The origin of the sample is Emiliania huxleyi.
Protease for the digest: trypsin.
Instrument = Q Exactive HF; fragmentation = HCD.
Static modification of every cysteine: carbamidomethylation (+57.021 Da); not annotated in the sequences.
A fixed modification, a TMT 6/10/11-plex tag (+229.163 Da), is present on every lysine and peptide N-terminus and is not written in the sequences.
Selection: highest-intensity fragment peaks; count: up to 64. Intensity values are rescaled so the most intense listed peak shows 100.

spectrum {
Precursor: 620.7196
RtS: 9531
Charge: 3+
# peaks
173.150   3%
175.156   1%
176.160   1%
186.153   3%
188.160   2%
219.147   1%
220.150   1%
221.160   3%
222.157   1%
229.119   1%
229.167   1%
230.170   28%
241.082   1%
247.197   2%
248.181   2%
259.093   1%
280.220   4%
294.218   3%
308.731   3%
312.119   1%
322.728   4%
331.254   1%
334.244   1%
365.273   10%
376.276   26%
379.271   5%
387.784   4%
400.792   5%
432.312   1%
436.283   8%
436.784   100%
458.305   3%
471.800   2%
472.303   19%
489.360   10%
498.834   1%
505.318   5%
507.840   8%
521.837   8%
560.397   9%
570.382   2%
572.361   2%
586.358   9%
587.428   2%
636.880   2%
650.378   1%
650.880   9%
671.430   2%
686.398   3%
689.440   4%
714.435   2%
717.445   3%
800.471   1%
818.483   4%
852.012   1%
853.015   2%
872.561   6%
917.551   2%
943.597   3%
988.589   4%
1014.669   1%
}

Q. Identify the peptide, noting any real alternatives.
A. KGLDAVEEALK - near certain, 99%

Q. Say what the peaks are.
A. 436.78 is b4++ | 230.17 is tag ion | 376.28 is y1+ | 472.30 is b5++ | 489.36 is y2+ | 560.40 is y3+ | 586.36 is b7++ | 650.88 is b8++ | 521.84 is b6++ | 872.56 is b4+ | 379.27 is b3++ | 322.73 is b2++ | 988.59 is y7+ | 689.44 is y4+ | 818.48 is y5+ | 943.60 is b5+ | 294.22 is b1++ | 686.40 is b9++ | 587.43 is b1+ | 671.43 is y4-H2O+ | 917.55 is y6+ | 800.47 is y5-H2O+ | 229.12 is internal LD | 241.08 is internal EE-H2O | 259.09 is internal EE